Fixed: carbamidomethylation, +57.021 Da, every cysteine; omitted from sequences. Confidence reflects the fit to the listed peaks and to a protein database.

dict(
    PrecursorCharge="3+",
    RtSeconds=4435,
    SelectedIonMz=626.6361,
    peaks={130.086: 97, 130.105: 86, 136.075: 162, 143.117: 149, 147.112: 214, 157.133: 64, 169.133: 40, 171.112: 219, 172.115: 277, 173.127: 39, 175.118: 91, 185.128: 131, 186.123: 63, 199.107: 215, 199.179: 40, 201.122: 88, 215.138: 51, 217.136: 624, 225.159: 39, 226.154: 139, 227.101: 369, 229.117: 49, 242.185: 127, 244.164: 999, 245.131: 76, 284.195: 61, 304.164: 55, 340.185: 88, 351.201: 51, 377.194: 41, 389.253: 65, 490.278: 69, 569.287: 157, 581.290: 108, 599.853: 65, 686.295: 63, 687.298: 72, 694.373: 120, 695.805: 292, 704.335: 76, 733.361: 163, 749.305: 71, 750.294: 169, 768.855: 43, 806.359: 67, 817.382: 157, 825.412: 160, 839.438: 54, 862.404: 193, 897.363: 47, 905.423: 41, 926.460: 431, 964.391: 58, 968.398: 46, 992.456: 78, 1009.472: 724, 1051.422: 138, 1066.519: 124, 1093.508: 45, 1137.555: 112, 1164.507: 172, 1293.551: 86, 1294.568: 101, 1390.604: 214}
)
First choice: MIPELSNTSVCMRDPK (0.99)
PTMs: only the fixed ones; Monoisotopic mass: 1876.8845 Da; Mass error: +1.0 ppm; Matched intensity: 31%; Cleavages seen: 10 of 15; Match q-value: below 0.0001; Source protein: 5'-nucleotidase (NT5C3B, A0A671XPD1); Protein's organism: Sparus aurata; Precursor neutral mass: 1876.886 Da; Order not shown by the fragments: M1-I2, S6-N7, C11-D14
Labelled peaks:
  130.086 y1-NH3
  147.112 y1
  217.136 a2
  226.154 y2-H2O
  244.164 y2
  245.131 b2
  340.185 internal IPE
  704.335 y12^2
  768.855 y13^2
  806.359 y6
  817.382 y14^2
  905.423 y7
  992.456 y8
  1093.508 y9
  1294.568 y11
Probable second peptide in the scan: LKFENELAMR, charge 2, m/z 625.83; its peaks: y1 175.118, b2 242.185, y3 377.194, b3 389.253, y4 490.278, y6 733.361, y7 862.404, y8 1009.472

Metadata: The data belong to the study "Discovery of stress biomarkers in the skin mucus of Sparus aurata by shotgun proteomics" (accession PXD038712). The sample was sourced from Sparus aurata. Recorded for this sample: material: skin mucus; treatment: hypoxia. Enzyme used for proteolysis: trypsin. Which instrument? Q Exactive.